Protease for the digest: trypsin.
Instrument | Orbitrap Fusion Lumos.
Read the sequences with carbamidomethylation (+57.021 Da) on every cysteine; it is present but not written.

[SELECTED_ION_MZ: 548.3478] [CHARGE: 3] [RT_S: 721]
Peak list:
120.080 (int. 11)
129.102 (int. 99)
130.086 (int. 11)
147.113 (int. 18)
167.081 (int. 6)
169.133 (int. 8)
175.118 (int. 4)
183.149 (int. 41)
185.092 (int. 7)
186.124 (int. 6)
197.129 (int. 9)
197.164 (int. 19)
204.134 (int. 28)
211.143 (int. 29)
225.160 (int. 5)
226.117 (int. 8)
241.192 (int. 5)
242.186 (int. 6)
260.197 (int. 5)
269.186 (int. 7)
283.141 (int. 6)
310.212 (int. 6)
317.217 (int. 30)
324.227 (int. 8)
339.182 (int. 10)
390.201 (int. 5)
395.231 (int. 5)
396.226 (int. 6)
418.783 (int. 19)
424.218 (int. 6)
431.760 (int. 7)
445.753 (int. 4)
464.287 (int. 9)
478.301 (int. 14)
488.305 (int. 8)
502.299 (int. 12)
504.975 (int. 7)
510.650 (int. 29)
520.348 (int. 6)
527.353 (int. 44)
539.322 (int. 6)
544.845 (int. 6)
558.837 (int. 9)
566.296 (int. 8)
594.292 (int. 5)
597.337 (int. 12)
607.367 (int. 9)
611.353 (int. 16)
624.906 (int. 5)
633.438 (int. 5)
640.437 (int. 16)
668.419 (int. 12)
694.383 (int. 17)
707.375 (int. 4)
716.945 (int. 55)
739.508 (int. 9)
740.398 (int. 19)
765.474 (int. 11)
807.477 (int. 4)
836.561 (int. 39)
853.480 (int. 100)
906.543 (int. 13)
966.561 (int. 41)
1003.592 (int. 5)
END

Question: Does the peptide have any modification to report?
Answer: Nope.

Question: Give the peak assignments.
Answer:
147.11 y(1)
204.13 y(2)
317.22 y(3)
527.35 y(5)
640.44 y(6)
739.51 y(7)
836.56 y(8)
418.78 y(8)^2
624.91 y(12)^2
668.42 y(13)^2
716.95 y(14)^2
478.30 y(14)^3
765.47 y(15)^2
510.65 y(15)^3
211.14 b(2)
395.23 b(4)
807.48 b(8)
1003.59 b(10)
502.30 b(10)^2
558.84 b(11)^2
607.37 b(12)^2
129.10 y(1)-H2O
130.09 y(1)-NH3
186.12 y(2)-H2O
183.15 a(2)
167.08 PS-H2O internal
169.13 PV-CO internal
185.09 PS internal
197.13 PV internal
310.21 PVL internal
324.23 LPL internal
520.35 PVLPL internal
566.30 PPSLGN internal
597.34 PSLGNK internal

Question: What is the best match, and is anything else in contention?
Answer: LPPSLGNKPVLPLIGK 99%